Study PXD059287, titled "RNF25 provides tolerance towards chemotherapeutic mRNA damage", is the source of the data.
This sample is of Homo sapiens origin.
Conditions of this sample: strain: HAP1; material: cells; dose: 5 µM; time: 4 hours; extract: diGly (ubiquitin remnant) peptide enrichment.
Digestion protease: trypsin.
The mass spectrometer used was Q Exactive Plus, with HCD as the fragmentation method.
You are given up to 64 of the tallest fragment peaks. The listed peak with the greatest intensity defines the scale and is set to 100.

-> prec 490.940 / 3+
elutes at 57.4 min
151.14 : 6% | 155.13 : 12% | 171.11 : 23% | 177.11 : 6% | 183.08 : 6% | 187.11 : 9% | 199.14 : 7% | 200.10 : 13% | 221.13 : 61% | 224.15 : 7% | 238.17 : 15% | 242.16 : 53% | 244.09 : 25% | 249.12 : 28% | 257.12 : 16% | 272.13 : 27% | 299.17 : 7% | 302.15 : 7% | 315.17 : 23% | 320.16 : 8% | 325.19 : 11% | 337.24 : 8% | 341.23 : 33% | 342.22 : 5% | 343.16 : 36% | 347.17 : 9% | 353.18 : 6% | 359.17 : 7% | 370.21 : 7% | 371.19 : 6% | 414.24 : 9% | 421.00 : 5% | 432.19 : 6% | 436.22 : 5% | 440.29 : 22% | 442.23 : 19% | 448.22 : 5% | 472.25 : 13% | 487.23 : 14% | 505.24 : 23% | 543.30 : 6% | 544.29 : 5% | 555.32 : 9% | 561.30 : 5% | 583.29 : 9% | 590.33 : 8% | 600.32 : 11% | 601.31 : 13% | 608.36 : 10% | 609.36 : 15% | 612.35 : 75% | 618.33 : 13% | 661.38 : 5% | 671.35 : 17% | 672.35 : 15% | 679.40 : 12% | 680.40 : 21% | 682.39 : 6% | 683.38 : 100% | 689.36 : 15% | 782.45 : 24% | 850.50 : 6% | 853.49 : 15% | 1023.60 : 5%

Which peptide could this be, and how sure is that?
TFAQGLAVAGDVVSK[Label:13C(6)15N(2)]
Conf.: 99%

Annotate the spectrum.
155.13 is y(1)+, 171.11 is int(GL), 187.11 is int(VS), 199.14 is int(VV), 200.10 is int(AQ), 221.13 is a(2)+, 224.15 is y(2)-H2O+, 242.16 is y(2)+, 244.09 is int(AGD), 249.12 is b(2)+, 257.12 is int(AQG), 272.13 is int(GDV), 299.17 is int(QGL), 302.15 is b(3)-H2O+, 320.16 is b(3)+, 341.23 is y(3)+, 343.16 is int(VAGD), 347.17 is int(FAQ), 370.21 is int(AQGL), 440.29 is y(4)+, 448.22 is b(4)+, 487.23 is b(5)-H2O+, 505.24 is b(5)+, 555.32 is y(5)+, 590.33 is a(6)+, 600.32 is b(6)-H2O+, 612.35 is y(6)+, 618.33 is b(6)+, 671.35 is b(7)-H2O+, 683.38 is y(7)+, 689.36 is b(7)+, 782.45 is y(8)+, 853.49 is y(9)+, 1023.60 is y(11)+

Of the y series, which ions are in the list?
y1, y2, y3, y4, y5, y6, y7, y8, y9 and y11.

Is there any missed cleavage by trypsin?
No.

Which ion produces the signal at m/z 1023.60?
Identity of m/z 1023.60: y(11)+ - the last 11 residues (GLAVAGDVVSK), charge 1+.